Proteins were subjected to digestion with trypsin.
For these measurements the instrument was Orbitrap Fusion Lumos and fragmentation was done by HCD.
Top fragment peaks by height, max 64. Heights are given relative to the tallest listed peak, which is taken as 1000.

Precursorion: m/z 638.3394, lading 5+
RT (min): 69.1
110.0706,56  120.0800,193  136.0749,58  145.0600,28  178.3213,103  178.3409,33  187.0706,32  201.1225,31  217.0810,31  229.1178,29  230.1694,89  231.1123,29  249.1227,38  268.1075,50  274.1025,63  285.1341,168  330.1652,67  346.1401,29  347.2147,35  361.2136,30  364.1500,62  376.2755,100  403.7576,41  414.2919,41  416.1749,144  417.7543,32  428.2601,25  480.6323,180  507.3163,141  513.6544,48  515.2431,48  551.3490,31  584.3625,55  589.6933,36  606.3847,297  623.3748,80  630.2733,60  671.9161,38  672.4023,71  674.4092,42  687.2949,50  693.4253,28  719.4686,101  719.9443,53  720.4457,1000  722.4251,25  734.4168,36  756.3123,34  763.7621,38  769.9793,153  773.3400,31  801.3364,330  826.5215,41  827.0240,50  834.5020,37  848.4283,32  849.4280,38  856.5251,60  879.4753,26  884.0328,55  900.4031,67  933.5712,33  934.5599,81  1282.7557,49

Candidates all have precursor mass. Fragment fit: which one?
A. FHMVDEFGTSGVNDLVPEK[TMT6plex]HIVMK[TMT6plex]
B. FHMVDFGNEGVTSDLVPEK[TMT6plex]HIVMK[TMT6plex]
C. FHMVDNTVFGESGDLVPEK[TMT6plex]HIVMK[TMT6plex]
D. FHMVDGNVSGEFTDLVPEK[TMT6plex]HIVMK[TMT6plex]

The answer is D. Matched b and y ions per candidate: 18 for A, 18 for B, 18 for C and 25 for D.

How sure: firm
Peaks accounted for: y1 at 376.2755 | y2 at 507.3163 | y3 at 606.3847 | y4 at 719.4686 | y5 at 856.5251 | y7(2+) at 671.9161 | y8(2+) at 720.4457 | y8(3+) at 480.6323 | y9(2+) at 769.9793 | y9(3+) at 513.6544 | y10(2+) at 826.5215 | y10(3+) at 551.3490 | y11(2+) at 884.0328 | y11(3+) at 589.6933 | y12(2+) at 934.5599 | y12(3+) at 623.3748 | y13(3+) at 672.4023 | y15(3+) at 734.4168 | b2 at 285.1341 | b3 at 416.1749 | b4 at 515.2431 | b5 at 630.2733 | b6 at 687.2949 | b7 at 801.3364 | b8 at 900.4031 | b4-H2O(2+) at 249.1227 | a7 at 773.3400 | internal SG at 145.0600 | internal GE at 187.0706 | internal DL-CO at 201.1225 | internal TD at 217.0810 | internal DL at 229.1178 | internal SGE at 274.1025 | internal TDL at 330.1652 | internal MVD at 346.1401 | internal FTD at 364.1500 | internal PEK[TMT6plex] at 584.3625 | internal PEK[TMT6plex]HI at 834.5020 | internal PEK[TMT6plex]HIV at 933.5712 | imm(H) at 110.0706 | imm(F) at 120.0800 | cleaved tag at 230.1694 | y10(2+)+i at 827.0240